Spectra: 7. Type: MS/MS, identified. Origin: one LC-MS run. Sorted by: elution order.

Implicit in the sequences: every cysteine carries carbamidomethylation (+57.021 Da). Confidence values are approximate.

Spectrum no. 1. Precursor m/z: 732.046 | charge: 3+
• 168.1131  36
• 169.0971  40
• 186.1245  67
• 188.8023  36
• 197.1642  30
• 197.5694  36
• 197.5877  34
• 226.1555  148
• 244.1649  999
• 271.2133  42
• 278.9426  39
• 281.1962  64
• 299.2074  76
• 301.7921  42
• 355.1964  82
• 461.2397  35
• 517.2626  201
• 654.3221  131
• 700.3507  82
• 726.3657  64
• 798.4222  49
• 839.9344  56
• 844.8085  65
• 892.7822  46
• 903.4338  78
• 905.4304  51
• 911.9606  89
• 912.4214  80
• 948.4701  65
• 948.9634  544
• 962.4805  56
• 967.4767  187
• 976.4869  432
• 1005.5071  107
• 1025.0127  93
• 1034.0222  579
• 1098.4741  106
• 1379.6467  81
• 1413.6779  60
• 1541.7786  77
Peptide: KGISTATRPALSNNEHGSEPK [90%]
Elemental formula: C91H152N30O33
Monoisotopic mass: 2193.1138 Da
Share of listed intensity explained: 48%
Protein match: Zn(2)-C6 fungal-type domain-containing protein (SMACR_06626, A0A8S8ZQ81)
Observed mass: 2193.116 Da
Matched peaks:
• 168.1131  36 b2-18
• 169.0971  40 b2-17
• 186.1245  67 b2
• 188.8023  36 unknown
• 197.1642  30 unknown
• 197.5694  36 unknown
• 197.5877  34 unknown
• 226.1555  148 y2-18
• 244.1649  999 y2
• 271.2133  42 a3
• 278.9426  39 unknown
• 281.1962  64 b3-18
• 299.2074  76 b3
• 301.7921  42 unknown
• 355.1964  82 y3-18
• 461.2397  35 unknown
• 517.2626  201 y5
• 654.3221  131 y6
• 700.3507  82 unknown
• 726.3657  64 precursor-17(3+)
• 798.4222  49 unknown
• 839.9344  56 unknown
• 844.8085  65 unknown
• 892.7822  46 unknown
• 903.4338  78 unknown
• 905.4304  51 unknown
• 911.9606  89 unknown
• 912.4214  80 unknown
• 948.4701  65 y18(2+)
• 948.9634  544 unknown
• 962.4805  56 unknown
• 967.4767  187 b19-17(2+)
• 976.4869  432 unknown
• 1005.5071  107 unknown
• 1025.0127  93 y20-17(2+)
• 1034.0222  579 unknown
• 1098.4741  106 y10
• 1379.6467  81 y13
• 1413.6779  60 unknown
• 1541.7786  77 unknown

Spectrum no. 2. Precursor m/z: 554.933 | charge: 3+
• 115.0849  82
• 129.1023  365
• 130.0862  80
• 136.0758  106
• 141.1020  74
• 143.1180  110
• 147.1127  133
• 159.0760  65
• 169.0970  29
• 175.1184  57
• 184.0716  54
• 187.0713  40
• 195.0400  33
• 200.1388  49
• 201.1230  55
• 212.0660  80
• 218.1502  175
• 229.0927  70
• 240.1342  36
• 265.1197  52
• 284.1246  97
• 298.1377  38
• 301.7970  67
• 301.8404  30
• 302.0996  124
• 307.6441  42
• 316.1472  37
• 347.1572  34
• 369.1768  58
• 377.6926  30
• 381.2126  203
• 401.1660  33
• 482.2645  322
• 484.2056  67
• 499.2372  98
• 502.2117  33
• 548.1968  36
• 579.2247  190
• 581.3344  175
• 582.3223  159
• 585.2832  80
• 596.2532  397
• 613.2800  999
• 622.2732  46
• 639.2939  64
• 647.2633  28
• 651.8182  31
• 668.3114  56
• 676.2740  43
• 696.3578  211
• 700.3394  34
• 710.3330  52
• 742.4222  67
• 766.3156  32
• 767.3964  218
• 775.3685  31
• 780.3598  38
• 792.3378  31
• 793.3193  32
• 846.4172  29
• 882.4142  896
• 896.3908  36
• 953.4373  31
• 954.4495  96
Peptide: NNNRNPADADVTYAK [99%]
Elemental formula: C68H107N23O26
Monoisotopic mass: 1661.7758 Da
Share of listed intensity explained: 75%
Protein match: Histidine acid phosphatase (SMACR_02350, A0A8S8ZYU4)
Observed mass: 1661.777 Da
Matched peaks:
• 115.0849  82 unknown
• 129.1023  365 y1-18
• 130.0862  80 y1-17
• 136.0758  106 imm(Y)
• 141.1020  74 internal PA-28
• 143.1180  110 unknown
• 147.1127  133 y1
• 159.0760  65 internal AD-28
• 169.0970  29 internal PA
• 175.1184  57 unknown
• 184.0716  54 unknown
• 187.0713  40 internal AD
• 195.0400  33 unknown
• 200.1388  49 y2-18
• 201.1230  55 y2-17
• 212.0660  80 b2-17
• 218.1502  175 y2
• 229.0927  70 b2
• 240.1342  36 unknown
• 265.1197  52 internal TY
• 284.1246  97 internal PAD
• 298.1377  38 b5-18(2+)
• 301.7970  67 unknown
• 301.8404  30 unknown
• 302.0996  124 internal DAD
• 307.6441  42 unknown
• 316.1472  37 unknown
• 347.1572  34 b6-17(2+)
• 369.1768  58 unknown
• 377.6926  30 unknown
• 381.2126  203 y3
• 401.1660  33 internal DADV
• 482.2645  322 y4
• 484.2056  67 unknown
• 499.2372  98 b4
• 502.2117  33 unknown
• 548.1968  36 unknown
• 579.2247  190 unknown
• 581.3344  175 y5
• 582.3223  159 unknown
• 585.2832  80 a5
• 596.2532  397 b5-17
• 613.2800  999 b5
• 622.2732  46 unknown
• 639.2939  64 unknown
• 647.2633  28 unknown
• 651.8182  31 y12-18(2+)
• 668.3114  56 unknown
• 676.2740  43 unknown
• 696.3578  211 y6
• 700.3394  34 unknown
• 710.3330  52 b6
• 742.4222  67 unknown
• 766.3156  32 unknown
• 767.3964  218 y7
• 775.3685  31 unknown
• 780.3598  38 unknown
• 792.3378  31 unknown
• 793.3193  32 unknown
• 846.4172  29 unknown
• 882.4142  896 y8
• 896.3908  36 b8
• 953.4373  31 unknown
• 954.4495  96 unknown

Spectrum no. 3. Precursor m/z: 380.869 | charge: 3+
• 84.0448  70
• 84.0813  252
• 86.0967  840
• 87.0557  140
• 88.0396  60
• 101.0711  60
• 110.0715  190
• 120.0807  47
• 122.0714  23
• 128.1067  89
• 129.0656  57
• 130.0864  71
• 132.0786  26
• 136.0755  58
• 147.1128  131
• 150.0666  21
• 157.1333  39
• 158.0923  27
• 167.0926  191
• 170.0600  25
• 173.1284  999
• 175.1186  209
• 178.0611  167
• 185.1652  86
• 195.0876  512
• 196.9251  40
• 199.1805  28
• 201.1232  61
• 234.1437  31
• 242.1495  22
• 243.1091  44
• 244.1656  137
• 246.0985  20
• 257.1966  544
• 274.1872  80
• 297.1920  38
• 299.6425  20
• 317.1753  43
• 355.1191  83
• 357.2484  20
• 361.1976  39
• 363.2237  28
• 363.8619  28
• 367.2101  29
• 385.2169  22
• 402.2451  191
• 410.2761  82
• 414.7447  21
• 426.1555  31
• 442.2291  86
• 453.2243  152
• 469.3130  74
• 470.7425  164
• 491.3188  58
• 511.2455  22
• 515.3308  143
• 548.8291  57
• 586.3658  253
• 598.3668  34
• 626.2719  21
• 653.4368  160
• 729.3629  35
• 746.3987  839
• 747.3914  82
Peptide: SIGHCALQVR [99%]
Elemental formula: C47H81N17O14S
Monoisotopic mass: 1139.5870 Da
Share of listed intensity explained: 62%
Protein match: UBX domain-containing protein 2 (SMACR_09062, A0A8S8ZZR5)
Observed mass: 1139.585 Da
Matched peaks:
• 84.0448  70 imm(Q-17)
• 84.0813  252 unknown
• 86.0967  840 imm(L/I)
• 87.0557  140 unknown
• 88.0396  60 unknown
• 101.0711  60 imm(Q)
• 110.0715  190 imm(H)
• 120.0807  47 unknown
• 122.0714  23 unknown
• 128.1067  89 unknown
• 129.0656  57 unknown
• 130.0864  71 unknown
• 132.0786  26 unknown
• 136.0755  58 unknown
• 147.1128  131 unknown
• 150.0666  21 unknown
• 157.1333  39 unknown
• 158.0923  27 y1-17
• 167.0926  191 internal GH-28
• 170.0600  25 unknown
• 173.1284  999 a2
• 175.1186  209 y1
• 178.0611  167 unknown
• 185.1652  86 unknown
• 195.0876  512 internal GH
• 196.9251  40 unknown
• 199.1805  28 unknown
• 201.1232  61 b2
• 234.1437  31 unknown
• 242.1495  22 internal LQ
• 243.1091  44 unknown
• 244.1656  137 unknown
• 246.0985  20 unknown
• 257.1966  544 unknown
• 274.1872  80 y2
• 297.1920  38 unknown
• 299.6425  20 unknown
• 317.1753  43 unknown
• 355.1191  83 internal GHC
• 357.2484  20 unknown
• 361.1976  39 unknown
• 363.2237  28 unknown
• 363.8619  28 unknown
• 367.2101  29 unknown
• 385.2169  22 y3-17
• 402.2451  191 y3
• 410.2761  82 unknown
• 414.7447  21 unknown
• 426.1555  31 internal GHCA
• 442.2291  86 y7(2+)
• 453.2243  152 unknown
• 469.3130  74 unknown
• 470.7425  164 y8(2+)
• 491.3188  58 unknown
• 511.2455  22 unknown
• 515.3308  143 y4
• 548.8291  57 unknown
• 586.3658  253 y5
• 598.3668  34 unknown
• 626.2719  21 b6
• 653.4368  160 unknown
• 729.3629  35 unknown
• 746.3987  839 y6
• 747.3914  82 unknown

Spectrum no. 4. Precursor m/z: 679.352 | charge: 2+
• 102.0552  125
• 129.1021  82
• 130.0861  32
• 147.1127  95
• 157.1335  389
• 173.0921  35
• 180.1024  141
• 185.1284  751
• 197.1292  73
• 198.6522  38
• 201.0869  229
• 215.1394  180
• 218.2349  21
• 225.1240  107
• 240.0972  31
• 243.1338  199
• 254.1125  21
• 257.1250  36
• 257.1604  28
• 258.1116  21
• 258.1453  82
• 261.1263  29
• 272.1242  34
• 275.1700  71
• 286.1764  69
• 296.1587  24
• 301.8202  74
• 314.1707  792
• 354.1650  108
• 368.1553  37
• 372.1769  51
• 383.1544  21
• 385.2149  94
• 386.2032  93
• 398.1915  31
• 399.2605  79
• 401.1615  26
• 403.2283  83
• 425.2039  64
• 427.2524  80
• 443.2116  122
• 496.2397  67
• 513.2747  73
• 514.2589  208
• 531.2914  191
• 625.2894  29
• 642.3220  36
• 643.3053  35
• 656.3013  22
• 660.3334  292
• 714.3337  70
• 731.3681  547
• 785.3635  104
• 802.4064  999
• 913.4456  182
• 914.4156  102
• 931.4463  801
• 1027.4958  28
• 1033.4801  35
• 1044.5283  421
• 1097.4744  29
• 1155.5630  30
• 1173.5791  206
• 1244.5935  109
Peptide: LAELEAAEQQQK [99%]
Elemental formula: C57H96N16O22
Monoisotopic mass: 1356.6885 Da
Share of listed intensity explained: 91%
Protein match: Involucrin repeat protein (SMACR_04816, A0A8S8ZXQ8)
Observed mass: 1356.689 Da
Matched peaks:
• 102.0552  125 imm(E)
• 129.1021  82 y1-18
• 130.0861  32 y1-17
• 147.1127  95 y1
• 157.1335  389 a2
• 173.0921  35 internal AE-28
• 180.1024  141 unknown
• 185.1284  751 b2
• 197.1292  73 unknown
• 198.6522  38 unknown
• 201.0869  229 internal AE
• 215.1394  180 internal EL-28
• 218.2349  21 unknown
• 225.1240  107 internal EL-18
• 240.0972  31 unknown
• 243.1338  199 internal EL
• 254.1125  21 internal EAA-18
• 257.1250  36 internal QQ
• 257.1604  28 y2-18
• 258.1116  21 unknown
• 258.1453  82 y2-17
• 261.1263  29 unknown
• 272.1242  34 internal EAA
• 275.1700  71 y2
• 286.1764  69 a3
• 296.1587  24 b3-18
• 301.8202  74 unknown
• 314.1707  792 b3
• 354.1650  108 internal ELE-18
• 368.1553  37 unknown
• 372.1769  51 internal ELE
• 383.1544  21 unknown
• 385.2149  94 unknown
• 386.2032  93 y3-17
• 398.1915  31 unknown
• 399.2605  79 a4
• 401.1615  26 unknown
• 403.2283  83 y3
• 425.2039  64 unknown
• 427.2524  80 b4
• 443.2116  122 internal AELE
• 496.2397  67 unknown
• 513.2747  73 y4-18
• 514.2589  208 y4-17
• 531.2914  191 y4
• 625.2894  29 unknown
• 642.3220  36 y5-18
• 643.3053  35 y5-17
• 656.3013  22 unknown
• 660.3334  292 y5
• 714.3337  70 y6-17
• 731.3681  547 y6
• 785.3635  104 y7-17
• 802.4064  999 y7
• 913.4456  182 y8-18
• 914.4156  102 y8-17
• 931.4463  801 y8
• 1027.4958  28 y9-17
• 1033.4801  35 unknown
• 1044.5283  421 y9
• 1097.4744  29 unknown
• 1155.5630  30 y10-18
• 1173.5791  206 y10
• 1244.5935  109 y11

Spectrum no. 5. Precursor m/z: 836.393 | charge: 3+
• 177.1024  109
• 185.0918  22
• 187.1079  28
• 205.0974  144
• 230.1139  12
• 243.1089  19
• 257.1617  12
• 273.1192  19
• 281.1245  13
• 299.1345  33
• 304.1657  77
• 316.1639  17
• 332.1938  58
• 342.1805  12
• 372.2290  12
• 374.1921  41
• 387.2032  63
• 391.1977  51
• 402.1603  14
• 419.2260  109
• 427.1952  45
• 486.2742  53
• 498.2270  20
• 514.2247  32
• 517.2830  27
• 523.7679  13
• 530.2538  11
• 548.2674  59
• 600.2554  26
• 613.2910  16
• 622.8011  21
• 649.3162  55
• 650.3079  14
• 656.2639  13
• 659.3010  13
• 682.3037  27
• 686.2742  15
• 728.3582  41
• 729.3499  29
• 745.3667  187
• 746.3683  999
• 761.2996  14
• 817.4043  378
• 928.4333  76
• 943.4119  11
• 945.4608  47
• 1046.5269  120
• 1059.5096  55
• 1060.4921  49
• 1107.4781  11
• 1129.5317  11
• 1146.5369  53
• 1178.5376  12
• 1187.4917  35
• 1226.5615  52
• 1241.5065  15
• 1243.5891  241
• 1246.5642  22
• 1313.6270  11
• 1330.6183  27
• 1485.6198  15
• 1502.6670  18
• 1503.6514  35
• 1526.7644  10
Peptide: GFVSIGSQTQGDSPSNQAPTESGQK [99%]
Elemental formula: C103H163N31O42
Monoisotopic mass: 2506.1572 Da
Share of listed intensity explained: 77%
Protein match: Uncharacterized protein (SMACR_01832, A0A8S9A0B4)
Observed mass: 2506.157 Da
Matched peaks:
• 177.1024  109 a2
• 185.0918  22 internal SP
• 187.1079  28 internal VS
• 205.0974  144 b2
• 230.1139  12 internal QT
• 243.1089  19 internal NQ
• 257.1617  12 y2-18
• 273.1192  19 internal GSQ
• 281.1245  13 internal PSN-18
• 299.1345  33 internal PSN
• 304.1657  77 b3
• 316.1639  17 unknown
• 332.1938  58 y3
• 342.1805  12 unknown
• 372.2290  12 unknown
• 374.1921  41 unknown
• 387.2032  63 unknown
• 391.1977  51 b4
• 402.1603  14 internal TQGD
• 419.2260  109 y4
• 427.1952  45 internal PSNQ
• 486.2742  53 b5-18
• 498.2270  20 internal PSNQA
• 514.2247  32 unknown
• 517.2830  27 unknown
• 523.7679  13 unknown
• 530.2538  11 y10(2+)
• 548.2674  59 y5
• 600.2554  26 unknown
• 613.2910  16 y12-18(2+)
• 622.8011  21 unknown
• 649.3162  55 y6
• 650.3079  14 unknown
• 656.2639  13 unknown
• 659.3010  13 unknown
• 682.3037  27 unknown
• 686.2742  15 unknown
• 728.3582  41 y7-18
• 729.3499  29 y7-17
• 745.3667  187 unknown
• 746.3683  999 y7
• 761.2996  14 unknown
• 817.4043  378 y8
• 928.4333  76 y9-17
• 943.4119  11 unknown
• 945.4608  47 y9
• 1046.5269  120 unknown
• 1059.5096  55 y10
• 1060.4921  49 unknown
• 1107.4781  11 unknown
• 1129.5317  11 unknown
• 1146.5369  53 y11
• 1178.5376  12 unknown
• 1187.4917  35 unknown
• 1226.5615  52 y12-17
• 1241.5065  15 unknown
• 1243.5891  241 y12
• 1246.5642  22 b13-18
• 1313.6270  11 unknown
• 1330.6183  27 y13
• 1485.6198  15 unknown
• 1502.6670  18 y15
• 1503.6514  35 unknown
• 1526.7644  10 unknown

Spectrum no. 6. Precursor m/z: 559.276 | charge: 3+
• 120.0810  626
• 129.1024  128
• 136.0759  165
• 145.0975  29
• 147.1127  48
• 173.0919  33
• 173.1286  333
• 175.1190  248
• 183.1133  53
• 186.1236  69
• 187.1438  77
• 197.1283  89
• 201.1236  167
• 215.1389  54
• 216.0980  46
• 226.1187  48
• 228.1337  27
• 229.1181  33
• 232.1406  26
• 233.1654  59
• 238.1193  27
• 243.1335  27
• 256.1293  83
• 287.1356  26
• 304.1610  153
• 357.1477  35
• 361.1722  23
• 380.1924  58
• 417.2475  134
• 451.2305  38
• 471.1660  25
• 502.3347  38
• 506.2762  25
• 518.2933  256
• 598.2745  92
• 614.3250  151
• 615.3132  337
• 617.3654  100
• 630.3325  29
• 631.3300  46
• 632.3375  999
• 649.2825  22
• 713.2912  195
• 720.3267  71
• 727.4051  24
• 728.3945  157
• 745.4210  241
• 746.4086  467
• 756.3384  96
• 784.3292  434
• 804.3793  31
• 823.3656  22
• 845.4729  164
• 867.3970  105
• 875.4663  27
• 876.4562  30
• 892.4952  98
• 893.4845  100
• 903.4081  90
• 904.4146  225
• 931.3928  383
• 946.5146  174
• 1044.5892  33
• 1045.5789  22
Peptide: LEHAM(+15.99)DAFINTLER [99%]
Elemental formula: C72H114N20O24S
Monoisotopic mass: 1674.8036 Da
Share of listed intensity explained: 63%
Protein match: Amidase domain-containing protein (SMACR_06652, A0A8S8ZT50)
Observed mass: 1674.806 Da
Matched peaks:
• 120.0810  626 imm(F)
• 129.1024  128 unknown
• 136.0759  165 unknown
• 145.0975  29 unknown
• 147.1127  48 unknown
• 173.0919  33 unknown
• 173.1286  333 unknown
• 175.1190  248 y1
• 183.1133  53 unknown
• 186.1236  69 unknown
• 187.1438  77 unknown
• 197.1283  89 unknown
• 201.1236  167 unknown
• 215.1389  54 a2
• 216.0980  46 internal NT
• 226.1187  48 b4(2+)
• 228.1337  27 internal IN
• 229.1181  33 unknown
• 232.1406  26 unknown
• 233.1654  59 unknown
• 238.1193  27 unknown
• 243.1335  27 b2
• 256.1293  83 unknown
• 287.1356  26 y2-17
• 304.1610  153 y2
• 357.1477  35 b6(2+)
• 361.1722  23 unknown
• 380.1924  58 b3
• 417.2475  134 y3
• 451.2305  38 b4
• 471.1660  25 internal HAM(+15.99)D
• 502.3347  38 unknown
• 506.2762  25 unknown
• 518.2933  256 y4
• 598.2745  92 unknown
• 614.3250  151 y5-18
• 615.3132  337 y5-17
• 617.3654  100 unknown
• 630.3325  29 unknown
• 631.3300  46 unknown
• 632.3375  999 y5
• 649.2825  22 unknown
• 713.2912  195 b6
• 720.3267  71 b7-64
• 727.4051  24 y6-18
• 728.3945  157 y6-17
• 745.4210  241 y6
• 746.4086  467 unknown
• 756.3384  96 a7
• 784.3292  434 b7
• 804.3793  31 unknown
• 823.3656  22 unknown
• 845.4729  164 unknown
• 867.3970  105 b8-64
• 875.4663  27 y7-17
• 876.4562  30 unknown
• 892.4952  98 y7
• 893.4845  100 unknown
• 903.4081  90 a8
• 904.4146  225 unknown
• 931.3928  383 b8
• 946.5146  174 unknown
• 1044.5892  33 unknown
• 1045.5789  22 unknown

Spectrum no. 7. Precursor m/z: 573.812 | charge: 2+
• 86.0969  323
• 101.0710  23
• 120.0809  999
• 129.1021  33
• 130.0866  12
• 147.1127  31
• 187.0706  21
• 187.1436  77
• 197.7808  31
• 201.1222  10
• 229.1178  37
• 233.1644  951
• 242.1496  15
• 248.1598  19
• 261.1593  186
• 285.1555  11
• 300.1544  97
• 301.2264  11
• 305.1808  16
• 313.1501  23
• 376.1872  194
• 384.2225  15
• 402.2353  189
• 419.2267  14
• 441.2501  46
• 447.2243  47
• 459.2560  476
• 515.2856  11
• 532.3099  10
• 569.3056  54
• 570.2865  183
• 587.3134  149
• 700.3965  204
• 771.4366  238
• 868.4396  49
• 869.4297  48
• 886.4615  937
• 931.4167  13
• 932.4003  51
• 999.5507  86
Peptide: FLDALQGPGTK [99%]
Elemental formula: C52H83N13O16
Monoisotopic mass: 1145.6081 Da
Share of listed intensity explained: 96%
Protein match: Tryptophan--tRNA ligase, cytoplasmic (SMACR_06611, A0A8S8ZID7)
Observed mass: 1145.609 Da
Matched peaks:
• 86.0969  323 imm(L/I)
• 101.0710  23 imm(Q)
• 120.0809  999 imm(F)
• 129.1021  33 y1-18
• 130.0866  12 y1-17
• 147.1127  31 y1
• 187.0706  21 internal DA
• 187.1436  77 unknown
• 197.7808  31 unknown
• 201.1222  10 internal LD-28
• 229.1178  37 internal LD
• 233.1644  951 a2
• 242.1496  15 internal LQ
• 248.1598  19 y2
• 261.1593  186 b2
• 285.1555  11 y6-18(2+)
• 300.1544  97 internal LDA
• 301.2264  11 unknown
• 305.1808  16 y3
• 313.1501  23 internal GPGT
• 376.1872  194 b3
• 384.2225  15 y4-18
• 402.2353  189 y4
• 419.2267  14 a4
• 441.2501  46 y5-18
• 447.2243  47 b4
• 459.2560  476 y5
• 515.2856  11 unknown
• 532.3099  10 unknown
• 569.3056  54 y6-18
• 570.2865  183 y6-17
• 587.3134  149 y6
• 700.3965  204 y7
• 771.4366  238 y8
• 868.4396  49 unknown
• 869.4297  48 y9-17
• 886.4615  937 y9
• 931.4167  13 unknown
• 932.4003  51 unknown
• 999.5507  86 y10

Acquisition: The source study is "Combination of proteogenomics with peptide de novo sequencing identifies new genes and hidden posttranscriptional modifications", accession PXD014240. The sample derives from Sordaria macrospora. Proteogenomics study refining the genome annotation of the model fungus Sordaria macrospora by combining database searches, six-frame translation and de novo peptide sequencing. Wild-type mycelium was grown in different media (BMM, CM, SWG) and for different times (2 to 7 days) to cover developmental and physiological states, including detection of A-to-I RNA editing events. Experimental condition: strain: R19027 (wild type); genotype: wild type; genome: PRJNA391581; material: mycelium; time: 7 days; medium: BMM liquid medium; method: trypsin digestion, pH 8. Proteolytic enzyme: trypsin.